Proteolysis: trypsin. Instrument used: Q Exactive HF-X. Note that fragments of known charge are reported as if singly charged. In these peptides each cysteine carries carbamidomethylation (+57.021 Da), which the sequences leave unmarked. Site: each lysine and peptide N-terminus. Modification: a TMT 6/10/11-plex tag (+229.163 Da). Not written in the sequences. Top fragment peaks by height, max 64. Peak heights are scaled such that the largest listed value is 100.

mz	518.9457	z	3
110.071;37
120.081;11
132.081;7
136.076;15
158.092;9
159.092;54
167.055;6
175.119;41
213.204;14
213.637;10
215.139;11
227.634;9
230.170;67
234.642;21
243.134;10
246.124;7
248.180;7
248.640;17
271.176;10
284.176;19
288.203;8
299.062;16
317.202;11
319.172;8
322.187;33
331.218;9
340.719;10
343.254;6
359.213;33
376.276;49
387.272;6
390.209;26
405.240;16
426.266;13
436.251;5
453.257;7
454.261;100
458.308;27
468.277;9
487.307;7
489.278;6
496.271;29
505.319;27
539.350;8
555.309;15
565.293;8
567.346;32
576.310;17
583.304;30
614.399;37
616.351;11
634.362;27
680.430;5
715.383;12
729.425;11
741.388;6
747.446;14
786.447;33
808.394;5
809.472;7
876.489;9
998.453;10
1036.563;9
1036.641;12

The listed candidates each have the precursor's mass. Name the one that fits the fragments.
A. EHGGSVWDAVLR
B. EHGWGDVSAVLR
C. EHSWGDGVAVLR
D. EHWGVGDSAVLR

It's C: EHSWGDGVAVLR. b and y ions matched in the spectrum: 7 for A, 7 for B, 12 for C and 7 for D.

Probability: 0.99
Fragment matches:
ion	m/z
y1	175.12
y2	288.20
y3	387.27
y4	458.31
y6	614.40
y7	729.43
y8	786.45
b1	359.21
b2	496.27
b2^2	248.64
b3	583.30
b7	998.45
y1-NH3	158.09
y2-NH3	271.18
b3-H2O	565.29
b5-H2O	808.39
a1	331.22
a2	468.28
a3	555.31
Imm-H	110.07
Imm-W	159.09
cleaved tag	230.17